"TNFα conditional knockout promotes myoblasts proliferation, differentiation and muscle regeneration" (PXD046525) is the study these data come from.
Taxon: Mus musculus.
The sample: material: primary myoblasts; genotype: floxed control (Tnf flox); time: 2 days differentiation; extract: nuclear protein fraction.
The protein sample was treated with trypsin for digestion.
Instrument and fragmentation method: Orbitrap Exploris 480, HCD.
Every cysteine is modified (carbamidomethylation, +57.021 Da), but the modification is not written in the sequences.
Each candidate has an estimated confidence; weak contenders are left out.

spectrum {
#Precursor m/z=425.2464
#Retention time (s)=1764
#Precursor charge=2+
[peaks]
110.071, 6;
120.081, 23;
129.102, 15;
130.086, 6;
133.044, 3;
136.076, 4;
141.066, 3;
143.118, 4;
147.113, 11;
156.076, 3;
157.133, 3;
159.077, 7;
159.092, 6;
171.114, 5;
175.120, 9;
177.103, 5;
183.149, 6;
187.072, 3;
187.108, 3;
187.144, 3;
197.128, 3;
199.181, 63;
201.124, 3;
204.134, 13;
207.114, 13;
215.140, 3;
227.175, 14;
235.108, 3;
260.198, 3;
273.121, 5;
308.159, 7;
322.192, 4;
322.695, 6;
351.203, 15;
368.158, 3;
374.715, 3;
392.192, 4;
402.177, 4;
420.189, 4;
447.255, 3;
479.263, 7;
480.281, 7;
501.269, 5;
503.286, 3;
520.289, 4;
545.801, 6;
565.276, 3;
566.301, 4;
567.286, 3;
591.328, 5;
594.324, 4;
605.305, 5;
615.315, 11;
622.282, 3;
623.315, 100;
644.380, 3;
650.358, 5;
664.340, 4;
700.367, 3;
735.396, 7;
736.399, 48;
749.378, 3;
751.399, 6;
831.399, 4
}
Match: ILGSGAFGK
Assignment confidence: 99%
Formula: C39H64N10O11; Theoretical neutral mass: 848.4756 Da; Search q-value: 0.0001; Source protein: Platelet-derived growth factor receptor alpha (Pdgfra, P26618); Residues the ladder does not order: G3-S4, G5-A6
Peaks accounted for: y7 (623.315) | a2 (199.181) | y8 (736.399) | Imm-F (120.081) | y3 (351.203) | y1-H2O (129.102) | b2 (227.175) | y2 (204.134) | y1 (147.113) | y5 (479.263) | y1-NH3 (130.086) | internal GSGA (273.121) | y7-H2O (605.305) | internal LG (171.114) | internal LG-CO (143.118) | y2-NH3 (187.108)